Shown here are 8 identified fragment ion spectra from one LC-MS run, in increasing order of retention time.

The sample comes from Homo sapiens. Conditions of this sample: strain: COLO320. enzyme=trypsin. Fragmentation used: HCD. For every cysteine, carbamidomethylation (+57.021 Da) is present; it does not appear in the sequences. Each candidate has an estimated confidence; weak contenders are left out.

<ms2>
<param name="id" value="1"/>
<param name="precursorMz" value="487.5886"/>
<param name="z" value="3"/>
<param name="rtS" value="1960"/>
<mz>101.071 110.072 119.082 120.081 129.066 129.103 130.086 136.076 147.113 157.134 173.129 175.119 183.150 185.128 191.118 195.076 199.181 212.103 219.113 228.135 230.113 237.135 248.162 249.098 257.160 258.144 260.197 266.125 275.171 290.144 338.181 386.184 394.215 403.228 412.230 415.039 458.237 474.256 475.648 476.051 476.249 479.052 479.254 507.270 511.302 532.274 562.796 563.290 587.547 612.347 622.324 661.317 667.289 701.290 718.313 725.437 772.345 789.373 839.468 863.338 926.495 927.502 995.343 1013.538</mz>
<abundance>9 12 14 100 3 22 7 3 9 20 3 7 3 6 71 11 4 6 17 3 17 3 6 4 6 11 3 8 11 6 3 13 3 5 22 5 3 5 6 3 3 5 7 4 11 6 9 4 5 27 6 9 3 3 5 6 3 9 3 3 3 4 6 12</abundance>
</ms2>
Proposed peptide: AFTQSSNLTVHQK - firm, 99%
Formula: C63H101N19O21 | Monoisotopic mass: 1459.7419 Da | Backbone bonds with an ion: 10 of 12 | Taxon: Homo sapiens | Order not shown by the fragments: A1-F2, T3-Q4
Interpreted peaks: 101.071 (imm Q); 110.072 (imm H); 120.081 (imm F); 129.103 (y1-H2O); 130.086 (y1-NH3); 147.113 (y1); 191.118 (a2); 212.103 (TQ-H2O internal); 219.113 (b2); 228.135 (NL internal); 230.113 (TQ internal); 237.135 (VH internal); 257.160 (y2-H2O); 258.144 (y2-NH3); 266.125 (HQ internal); 275.171 (y2); 338.181 (TVH internal); 412.230 (y3); 507.270 (y9^2); 511.302 (y4); 562.796 (y10-NH3^2); 612.347 (y5); 718.313 (b7-H2O); 725.437 (y6); 839.468 (y7); 926.495 (y8); 927.502 (y8 13C); 1013.538 (y9)

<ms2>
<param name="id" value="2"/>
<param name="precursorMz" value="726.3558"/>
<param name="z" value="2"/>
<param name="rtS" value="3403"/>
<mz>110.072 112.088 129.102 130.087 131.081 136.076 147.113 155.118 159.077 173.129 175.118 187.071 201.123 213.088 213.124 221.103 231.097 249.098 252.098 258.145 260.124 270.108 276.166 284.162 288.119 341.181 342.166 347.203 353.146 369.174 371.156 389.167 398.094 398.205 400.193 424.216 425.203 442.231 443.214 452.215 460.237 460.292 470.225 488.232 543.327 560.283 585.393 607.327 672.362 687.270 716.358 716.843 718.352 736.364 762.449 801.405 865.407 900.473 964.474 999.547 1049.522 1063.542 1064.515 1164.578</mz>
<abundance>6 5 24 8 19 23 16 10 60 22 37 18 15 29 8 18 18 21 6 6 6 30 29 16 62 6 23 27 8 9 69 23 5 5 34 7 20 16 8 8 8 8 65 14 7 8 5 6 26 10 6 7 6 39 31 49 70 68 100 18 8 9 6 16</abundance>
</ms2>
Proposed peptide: TGETVVEEM[Oxidation]IATR - firm, 99%
Formula: C59H102N16O24S | Monoisotopic mass: 1450.6974 Da | Backbone bonds with an ion: 11 of 12 | Taxon: Homo sapiens | Order not shown by the fragments: T1-G2
Interpreted peaks: 112.088 (imm R-NH3); 131.081 (a2); 159.077 (b2); 173.129 (TV-CO internal); 175.118 (y1); 187.071 (GE internal); 201.123 (TV internal); 213.088 (ET-H2O internal); 231.097 (ET internal); 260.124 (a3); 270.108 (b3-H2O); 276.166 (y2); 288.119 (b3); 347.203 (y3); 371.156 (b4-H2O); 389.167 (b4); 460.237 (a5); 460.292 (y4); 470.225 (b5-H2O); 488.232 (b5); 543.327 (y5-CH4SO); 607.327 (y5); 672.362 (y6-CH4SO); 718.352 (y6-H2O); 736.364 (y6); 801.405 (y7-CH4SO); 865.407 (y7); 900.473 (y8-CH4SO); 964.474 (y8); 999.547 (y9-CH4SO); 1063.542 (y9); 1164.578 (y10)

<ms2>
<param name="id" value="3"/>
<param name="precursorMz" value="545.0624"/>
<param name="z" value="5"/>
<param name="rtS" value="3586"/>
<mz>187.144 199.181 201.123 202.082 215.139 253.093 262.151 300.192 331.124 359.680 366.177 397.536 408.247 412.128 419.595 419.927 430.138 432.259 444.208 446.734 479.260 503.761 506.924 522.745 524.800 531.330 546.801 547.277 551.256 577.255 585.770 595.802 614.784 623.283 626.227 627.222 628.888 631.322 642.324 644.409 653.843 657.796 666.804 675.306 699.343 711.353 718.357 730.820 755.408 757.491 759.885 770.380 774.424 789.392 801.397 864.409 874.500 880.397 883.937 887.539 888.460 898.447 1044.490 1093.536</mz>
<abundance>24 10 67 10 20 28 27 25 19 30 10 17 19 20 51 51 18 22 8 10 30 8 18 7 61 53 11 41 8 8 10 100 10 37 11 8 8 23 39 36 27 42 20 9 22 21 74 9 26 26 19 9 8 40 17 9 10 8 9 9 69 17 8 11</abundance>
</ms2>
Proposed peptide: HDLLQGHQN[Deamidated]GSGSQAPSGGHLYGFGAK - good, 90%; or HDLLQGHQ[Deamidated]NGSGSQAPSGGHLYGFGAK - speculative, 10%
The site of the modification is ambiguous.
Formula: C117H173N37O39 | Monoisotopic mass: 2720.2691 Da | Backbone bonds with an ion: 15 of 26 | Taxon: Homo sapiens | Order not shown by the fragments: H1-D2, Q5-H7, Q8-N9, S11-G12, Y22-K27
Interpreted peaks (top candidate): 201.123 (y2-NH3); 202.082 (GSG internal); 253.093 (b2); 366.177 (b3); 397.536 (y12^3); 446.734 (y8^2); 479.260 (b4); 503.761 (y10^2); 522.745 (b9^2); 547.277 (y11^2); 551.256 (b10^2); 585.770 (b11-H2O^2); 595.802 (y12^2); 623.283 (b12^2); 631.322 (y13^2); 642.324 (y6); 657.796 (b13-H2O^2); 666.804 (b13^2); 730.820 (b14^2); 755.408 (y7); 801.397 (b7); 1044.490 (b9); 1093.536 (y11)

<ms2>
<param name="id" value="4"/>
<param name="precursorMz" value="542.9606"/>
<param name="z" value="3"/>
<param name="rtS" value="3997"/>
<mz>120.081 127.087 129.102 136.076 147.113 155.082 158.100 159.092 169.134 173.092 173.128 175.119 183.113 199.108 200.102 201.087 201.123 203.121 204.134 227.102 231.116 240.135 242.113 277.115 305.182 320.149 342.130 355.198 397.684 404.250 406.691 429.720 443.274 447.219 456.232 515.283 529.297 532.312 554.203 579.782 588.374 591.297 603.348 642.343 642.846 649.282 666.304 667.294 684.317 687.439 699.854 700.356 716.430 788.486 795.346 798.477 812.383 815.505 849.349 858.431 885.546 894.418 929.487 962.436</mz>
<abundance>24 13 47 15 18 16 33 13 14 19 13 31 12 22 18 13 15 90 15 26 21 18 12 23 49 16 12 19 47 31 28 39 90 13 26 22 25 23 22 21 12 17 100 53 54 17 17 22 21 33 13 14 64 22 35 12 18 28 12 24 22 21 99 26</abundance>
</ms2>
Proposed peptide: QAM[Oxidation]HSLQVLAQVTGK - firm, 99%
Formula: C69H119N21O22S | Monoisotopic mass: 1625.8559 Da | Backbone bonds with an ion: 10 of 14 | Taxon: Homo sapiens | Order not shown by the fragments: Q1-A2, M3-L6
Interpreted peaks: 129.102 (y1-H2O); 147.113 (y1); 200.102 (b2); 204.134 (y2); 277.115 (b5-H2O^2); 305.182 (y3); 397.684 (b7-H2O^2); 404.250 (y4); 406.691 (b7^2); 447.219 (b8-H2O^2); 456.232 (b8^2); 515.283 (y5-NH3); 532.312 (y5); 554.203 (b5-NH3); 603.348 (y6); 666.304 (b6-H2O); 667.294 (b6-NH3); 684.317 (b6); 716.430 (y7); 795.346 (b7-NH3); 798.477 (y8-NH3); 812.383 (b7); 815.505 (y8); 894.418 (b8-NH3)

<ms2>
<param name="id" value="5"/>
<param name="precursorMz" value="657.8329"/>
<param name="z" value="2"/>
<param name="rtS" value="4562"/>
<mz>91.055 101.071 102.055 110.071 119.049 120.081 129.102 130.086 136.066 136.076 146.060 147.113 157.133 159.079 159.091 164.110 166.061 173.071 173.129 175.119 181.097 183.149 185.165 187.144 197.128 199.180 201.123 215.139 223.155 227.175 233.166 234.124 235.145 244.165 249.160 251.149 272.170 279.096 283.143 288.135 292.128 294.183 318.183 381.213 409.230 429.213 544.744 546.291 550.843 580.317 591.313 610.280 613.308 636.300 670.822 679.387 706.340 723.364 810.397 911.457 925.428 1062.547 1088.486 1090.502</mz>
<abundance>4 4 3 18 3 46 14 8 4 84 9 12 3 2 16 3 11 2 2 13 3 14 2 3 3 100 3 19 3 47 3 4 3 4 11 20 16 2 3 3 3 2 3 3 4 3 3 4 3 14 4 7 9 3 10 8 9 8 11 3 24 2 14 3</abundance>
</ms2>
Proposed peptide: ILYN[Deamidated]SLNDSFK - firm, 99%
Formula: C60H91N13O20 | Monoisotopic mass: 1313.6503 Da | Backbone bonds with an ion: 8 of 10 | Taxon: Homo sapiens | Order not shown by the fragments: N7-D8
Interpreted peaks: 120.081 (imm F); 129.102 (y1-H2O); 130.086 (y1-NH3); 136.076 (imm Y); 147.113 (y1); 173.129 (SL-CO internal); 199.180 (a2); 201.123 (SL internal); 227.175 (b2); 279.096 (YN[Deamidated] internal); 294.183 (y2); 381.213 (y3); 544.744 (y9^2); 610.280 (y5); 706.340 (y6-NH3); 723.364 (y6); 810.397 (y7); 925.428 (y8); 1088.486 (y9)

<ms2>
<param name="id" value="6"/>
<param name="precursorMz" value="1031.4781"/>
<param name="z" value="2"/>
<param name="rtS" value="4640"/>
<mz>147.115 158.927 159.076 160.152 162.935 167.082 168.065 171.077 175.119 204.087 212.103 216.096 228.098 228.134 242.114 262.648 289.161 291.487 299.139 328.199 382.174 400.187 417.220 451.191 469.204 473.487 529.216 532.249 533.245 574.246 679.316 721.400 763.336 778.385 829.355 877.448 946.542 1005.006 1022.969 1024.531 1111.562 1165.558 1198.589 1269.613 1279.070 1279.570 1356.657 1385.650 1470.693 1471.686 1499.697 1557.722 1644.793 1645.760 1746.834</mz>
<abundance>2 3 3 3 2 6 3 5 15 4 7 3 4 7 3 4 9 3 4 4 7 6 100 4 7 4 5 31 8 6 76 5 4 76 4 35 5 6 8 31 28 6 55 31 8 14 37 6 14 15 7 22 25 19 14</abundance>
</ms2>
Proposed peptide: GTASTSSNSASSFVVFDGANR - firm, 99%
Formula: C85H132N26O34 | Monoisotopic mass: 2060.9399 Da | Backbone bonds with an ion: 16 of 20 | Taxon: Homo sapiens | Order not shown by the fragments: G1-T2, A3-T5, G18-A19
Interpreted peaks: 159.076 (b2); 175.119 (y1); 212.103 (b3-H2O); 289.161 (y2); 299.139 (b4-H2O); 400.187 (b5-H2O); 417.220 (y4); 532.249 (y5); 574.246 (b7-H2O); 679.316 (y6); 778.385 (y7); 877.448 (y8); 1022.969 (prec-NH3^2); 1024.531 (y9); 1111.562 (y10); 1198.589 (y11); 1269.613 (y12); 1356.657 (y13); 1470.693 (y14); 1471.686 (y14 13C); 1557.722 (y15); 1644.793 (y16); 1645.760 (b17)

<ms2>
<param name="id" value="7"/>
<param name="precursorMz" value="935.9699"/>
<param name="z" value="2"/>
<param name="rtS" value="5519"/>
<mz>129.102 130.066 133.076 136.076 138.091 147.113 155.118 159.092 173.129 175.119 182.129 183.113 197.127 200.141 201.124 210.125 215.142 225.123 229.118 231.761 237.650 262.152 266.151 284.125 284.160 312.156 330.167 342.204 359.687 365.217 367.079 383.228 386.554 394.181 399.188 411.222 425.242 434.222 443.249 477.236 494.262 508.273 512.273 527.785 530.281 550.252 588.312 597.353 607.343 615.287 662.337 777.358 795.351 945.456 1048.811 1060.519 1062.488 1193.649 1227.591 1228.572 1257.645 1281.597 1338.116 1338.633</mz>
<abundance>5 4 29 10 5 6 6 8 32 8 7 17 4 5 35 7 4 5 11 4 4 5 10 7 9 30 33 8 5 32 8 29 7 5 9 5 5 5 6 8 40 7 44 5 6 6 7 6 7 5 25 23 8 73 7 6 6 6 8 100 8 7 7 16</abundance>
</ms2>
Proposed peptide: TVELSIPADPAN[Deamidated]LDSEAK - firm, 99%
Formula: C80H131N19O32 | Monoisotopic mass: 1869.9208 Da | Backbone bonds with an ion: 10 of 17 | Taxon: Homo sapiens | Order not shown by the fragments: T1-V2, P7-D9, P10-A11, L13-D14, S15-A17
Interpreted peaks: 129.102 (y1-H2O); 147.113 (y1); 173.129 (a2); 183.113 (b2-H2O); 200.141 (y2-H2O); 201.124 (b2); 229.118 (VE internal); 284.125 (PAD internal); 312.156 (b3-H2O); 330.167 (b3); 342.204 (VEL internal); 425.242 (b4-H2O); 434.222 (y4); 443.249 (b4); 512.273 (b5-H2O); 530.281 (b5); 662.337 (y6); 777.358 (y7); 945.456 (y9); 1228.572 (y12)

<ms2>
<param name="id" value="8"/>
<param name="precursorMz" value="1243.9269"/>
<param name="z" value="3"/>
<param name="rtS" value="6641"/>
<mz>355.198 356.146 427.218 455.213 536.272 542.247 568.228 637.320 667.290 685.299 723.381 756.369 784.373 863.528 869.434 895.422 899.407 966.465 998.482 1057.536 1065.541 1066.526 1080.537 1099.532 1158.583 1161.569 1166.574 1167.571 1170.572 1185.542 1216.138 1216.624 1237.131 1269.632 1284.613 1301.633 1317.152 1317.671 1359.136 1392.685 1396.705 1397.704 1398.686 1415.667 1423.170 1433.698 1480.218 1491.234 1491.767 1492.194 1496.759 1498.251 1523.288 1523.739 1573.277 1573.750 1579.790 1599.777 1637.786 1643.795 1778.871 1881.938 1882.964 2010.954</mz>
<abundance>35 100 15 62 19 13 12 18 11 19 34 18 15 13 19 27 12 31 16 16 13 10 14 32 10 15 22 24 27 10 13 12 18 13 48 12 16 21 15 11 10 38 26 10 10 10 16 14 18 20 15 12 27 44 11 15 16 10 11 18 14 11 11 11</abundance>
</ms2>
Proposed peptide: TEPEEVSIEDSAQSDLKEVM[Oxidation]VLNATESFVYEPK - good, 90%
Formula: C161H253N37O62S | Monoisotopic mass: 3728.7502 Da | Backbone bonds with an ion: 11 of 32 | Taxon: Homo sapiens | Order not shown by the fragments: T1-V6, S7-I8, E9-V19, S27-V29, Y30-K33
Interpreted peaks: 355.198 (y3-H2O); 356.146 (EPE internal); 455.213 (PEEV internal); 536.272 (y4); 542.247 (PEEVS internal); 568.228 (b5-H2O); 667.290 (b6-H2O); 685.299 (b6); 869.434 (y7); 998.482 (y8); 1099.532 (y9); 1170.572 (y10); 1284.613 (y11); 1397.704 (y12); 1423.170 (y25^2); 1496.759 (y13); 1579.790 (y14-CH4SO); 1643.795 (y14)